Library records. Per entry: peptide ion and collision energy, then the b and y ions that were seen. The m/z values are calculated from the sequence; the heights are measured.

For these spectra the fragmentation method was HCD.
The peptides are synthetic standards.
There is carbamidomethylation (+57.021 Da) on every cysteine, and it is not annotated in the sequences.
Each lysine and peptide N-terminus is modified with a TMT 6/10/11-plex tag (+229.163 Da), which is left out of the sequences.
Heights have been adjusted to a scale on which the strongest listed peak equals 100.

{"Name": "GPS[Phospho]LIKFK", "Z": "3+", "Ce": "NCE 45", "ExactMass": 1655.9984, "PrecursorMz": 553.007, "msms": [[287.192, 100, "b(1)"], [376.276, 88, "y(1)"], [384.244, 11, "b(2)"], [440.805, 35, "y(3)^2"], [497.347, 31, "y(4)^2"], [523.344, 98, "y(2)"], [553.889, 31, "y(5)^2"], [880.602, 22, "y(3)"], [993.686, 8, "y(4)"]]}

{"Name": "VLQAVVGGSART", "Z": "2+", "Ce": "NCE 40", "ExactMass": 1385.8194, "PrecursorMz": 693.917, "msms": [[120.066, 4, "y(1)"], [276.167, 6, "y(2)"], [329.239, 100, "b(1)"], [347.204, 5, "y(3)"], [434.236, 3, "y(4)"], [442.323, 60, "b(2)"], [491.257, 5, "y(5)"], [548.279, 15, "y(6)"], [570.381, 51, "b(3)"], [634.388, 9, "b(11)^2"], [641.418, 64, "b(4)"], [647.347, 17, "y(7)"], [740.487, 46, "b(5)"], [746.416, 17, "y(8)"], [817.453, 19, "y(9)"], [839.555, 17, "b(6)"], [896.577, 5, "b(7)"], [945.511, 23, "y(10)"], [953.598, 5, "b(8)"], [1058.595, 37, "y(11)"]]}

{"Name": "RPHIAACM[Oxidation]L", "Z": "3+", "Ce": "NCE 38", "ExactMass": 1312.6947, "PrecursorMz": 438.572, "msms": [[132.102, 8, "y(1)"], [193.639, 2, "b(1)^2"], [279.137, 2, "y(2)"], [310.695, 14, "b(3)^2"], [367.237, 22, "b(4)^2"], [386.271, 4, "b(1)"], [402.756, 79, "b(5)^2"], [438.274, 100, "b(6)^2"], [518.290, 47, "b(7)^2"], [591.807, 1, "b(8)^2"], [620.383, 3, "b(3)"], [804.504, 1, "b(5)"], [875.541, 3, "b(6)"]]}

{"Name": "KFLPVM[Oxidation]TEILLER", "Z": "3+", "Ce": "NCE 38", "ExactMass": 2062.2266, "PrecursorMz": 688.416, "msms": [[175.119, 21, "y(1)"], [294.218, 14, "b(1)^2"], [304.162, 2, "y(2)"], [367.752, 54, "b(2)^2"], [417.246, 4, "y(3)"], [424.294, 100, "b(3)^2"], [472.820, 9, "b(4)^2"], [522.354, 22, "b(5)^2"], [530.330, 6, "y(4)"], [587.428, 6, "b(1)"], [595.872, 5, "b(6)^2"], [608.834, 2, "y(10)^2"], [643.414, 12, "y(5)"], [646.396, 2, "b(7)^2"], [710.917, 9, "b(8)^2"], [734.497, 8, "b(2)"], [767.459, 3, "b(9)^2"], [772.456, 11, "y(6)"], [847.581, 9, "b(3)"], [873.504, 9, "y(7)"], [1020.539, 3, "y(8)"], [1043.702, 2, "b(5)"], [1216.661, 4, "y(10)"]]}

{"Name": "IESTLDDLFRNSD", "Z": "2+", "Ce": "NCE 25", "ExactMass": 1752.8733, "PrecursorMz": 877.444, "msms": [[343.254, 39, "b(1)"], [472.297, 33, "b(2)"], [491.221, 7, "y(4)"], [559.329, 17, "b(3)"], [638.289, 11, "y(5)"], [660.377, 8, "b(4)"], [710.388, 28, "b(10)^2"], [751.373, 99, "y(6)"], [767.409, 9, "b(11)^2"], [773.461, 10, "b(5)"], [810.925, 25, "b(12)^2"], [866.400, 88, "y(7)"], [888.488, 100, "b(6)"], [1003.515, 69, "b(7)"], [1116.599, 10, "b(8)"], [1263.667, 9, "b(9)"], [1282.591, 21, "y(11)"], [1411.634, 18, "y(12)"]]}